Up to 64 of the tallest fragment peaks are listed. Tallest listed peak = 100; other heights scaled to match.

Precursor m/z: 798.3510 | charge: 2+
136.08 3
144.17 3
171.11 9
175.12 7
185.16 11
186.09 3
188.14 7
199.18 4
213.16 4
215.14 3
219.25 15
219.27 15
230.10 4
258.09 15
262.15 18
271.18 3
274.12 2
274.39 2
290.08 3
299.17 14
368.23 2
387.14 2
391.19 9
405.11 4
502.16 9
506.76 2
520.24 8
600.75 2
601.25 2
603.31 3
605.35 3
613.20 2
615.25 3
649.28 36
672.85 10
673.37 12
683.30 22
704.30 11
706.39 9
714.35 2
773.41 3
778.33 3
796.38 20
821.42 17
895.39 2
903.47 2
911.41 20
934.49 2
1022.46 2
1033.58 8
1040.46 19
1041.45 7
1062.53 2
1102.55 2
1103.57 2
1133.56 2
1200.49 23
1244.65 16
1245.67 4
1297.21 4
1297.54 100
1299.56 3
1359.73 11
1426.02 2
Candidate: IGQPC[Carbamidomethyl]EDIYEESR
Estimated confidence: confident, 99%
Alternative assignments: -
Bonds covered: 11 of 12 | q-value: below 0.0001 | Protein match: Adipocyte plasma membrane-associated protein Hemomucin (Hmu, Q9VB46) | Taxon: Drosophila melanogaster
Fragment assignments: 136.08 is immonium Y; 171.11 is b2; 175.12 is y1; 186.09 is internal GQ; 230.10 is internal PC[Carbamidomethyl]-CO; 258.09 is internal PC[Carbamidomethyl]; 262.15 is y2; 271.18 is a3; 290.08 is internal C[Carbamidomethyl]E; 299.17 is b3; 387.14 is internal PC[Carbamidomethyl]E; 391.19 is y3; 405.11 is internal C[Carbamidomethyl]ED; 502.16 is internal PC[Carbamidomethyl]ED; 520.24 is y4; 600.75 is y9(2+); 601.25 is y9(2+)+i; 615.25 is internal PC[Carbamidomethyl]EDI; 649.28 is y10(2+); 683.30 is y5; 704.30 is y11-H2O(2+); 796.38 is y6; 895.39 is b8-H2O; 911.41 is y7; 1040.46 is y8; 1200.49 is y9; 1297.54 is y10

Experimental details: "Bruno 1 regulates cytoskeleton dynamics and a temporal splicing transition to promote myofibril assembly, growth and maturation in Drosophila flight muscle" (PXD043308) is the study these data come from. The origin of the sample is Drosophila melanogaster. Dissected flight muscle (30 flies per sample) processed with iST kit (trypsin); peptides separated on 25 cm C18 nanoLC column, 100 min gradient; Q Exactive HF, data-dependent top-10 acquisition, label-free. Experimental condition: material: flight muscle. Digestion was done with trypsin. The instrument in this experiment was Q Exactive HF; ions were fragmented by HCD.